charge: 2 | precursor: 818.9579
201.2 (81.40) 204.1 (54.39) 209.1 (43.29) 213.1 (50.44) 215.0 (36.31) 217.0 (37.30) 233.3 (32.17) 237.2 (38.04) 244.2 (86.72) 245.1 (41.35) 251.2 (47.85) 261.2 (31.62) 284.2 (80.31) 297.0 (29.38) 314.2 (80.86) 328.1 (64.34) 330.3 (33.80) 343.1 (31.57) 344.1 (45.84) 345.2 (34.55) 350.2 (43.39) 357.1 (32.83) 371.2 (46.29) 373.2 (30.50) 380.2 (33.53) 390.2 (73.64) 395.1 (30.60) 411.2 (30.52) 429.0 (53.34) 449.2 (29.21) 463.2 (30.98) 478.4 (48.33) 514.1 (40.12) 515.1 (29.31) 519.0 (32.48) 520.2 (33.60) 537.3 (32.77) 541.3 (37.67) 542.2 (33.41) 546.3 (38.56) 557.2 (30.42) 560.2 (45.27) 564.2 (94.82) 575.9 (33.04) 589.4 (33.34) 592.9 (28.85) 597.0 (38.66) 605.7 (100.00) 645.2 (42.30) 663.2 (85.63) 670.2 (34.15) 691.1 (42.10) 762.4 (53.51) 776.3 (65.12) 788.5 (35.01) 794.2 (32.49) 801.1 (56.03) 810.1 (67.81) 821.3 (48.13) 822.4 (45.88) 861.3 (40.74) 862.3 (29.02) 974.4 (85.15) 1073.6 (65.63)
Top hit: EAIIHVIVATAEWGK (confidence 99%)
Share of listed intensity explained: 35% | Cleavages seen: 10 of 14 | Protein's organism: Bacillus subtilis | Neutral mass: 1635.901 Da
Identified fragments:
201.2 (81.40) [b2] 204.1 (54.39) [y2] 209.1 (43.29) [none] 213.1 (50.44) [none] 215.0 (36.31) [none] 217.0 (37.30) [none] 233.3 (32.17) [none] 237.2 (38.04) [none] 244.2 (86.72) [none] 245.1 (41.35) [none] 251.2 (47.85) [none] 261.2 (31.62) [none] 284.2 (80.31) [none] 297.0 (29.38) [b3-NH3] 314.2 (80.86) [b3] 328.1 (64.34) [none] 330.3 (33.80) [none] 343.1 (31.57) [none] 344.1 (45.84) [none] 345.2 (34.55) [none] 350.2 (43.39) [none] 357.1 (32.83) [none] 371.2 (46.29) [none] 373.2 (30.50) [none] 380.2 (33.53) [none] 390.2 (73.64) [y3] 395.1 (30.60) [none] 411.2 (30.52) [none] 429.0 (53.34) [none] 449.2 (29.21) [none] 463.2 (30.98) [none] 478.4 (48.33) [none] 514.1 (40.12) [none] 515.1 (29.31) [none] 519.0 (32.48) [y4] 520.2 (33.60) [none] 537.3 (32.77) [y10++] 541.3 (37.67) [none] 542.2 (33.41) [none] 546.3 (38.56) [b5-H2O] 557.2 (30.42) [none] 560.2 (45.27) [none] 564.2 (94.82) [b5] 575.9 (33.04) [none] 589.4 (33.34) [none] 592.9 (28.85) [none] 597.0 (38.66) [none] 605.7 (100.00) [none] 645.2 (42.30) [none] 663.2 (85.63) [b6] 670.2 (34.15) [none] 691.1 (42.10) [y6] 762.4 (53.51) [y7] 776.3 (65.12) [b7] 788.5 (35.01) [none] 794.2 (32.49) [none] 801.1 (56.03) [none] 810.1 (67.81) [prec-H2O++] 821.3 (48.13) [none] 822.4 (45.88) [none] 861.3 (40.74) [y8] 862.3 (29.02) [y8 M+1] 974.4 (85.15) [y9] 1073.6 (65.63) [y10]

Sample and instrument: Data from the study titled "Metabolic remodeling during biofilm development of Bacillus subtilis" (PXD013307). Species of origin: Bacillus subtilis subsp. subtilis NCIB 3610 = ATCC 6051 = DSM 10. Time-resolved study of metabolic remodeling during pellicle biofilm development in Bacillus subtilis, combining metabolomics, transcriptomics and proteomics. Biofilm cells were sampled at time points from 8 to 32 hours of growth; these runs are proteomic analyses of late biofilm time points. Recorded for this sample: strain: NCIB 3610; material: pellicle biofilm cells; time: 28 h. Digest: trypsin. Dissociation method: HCD. Fragment m/z values are accurate only to about 0.5.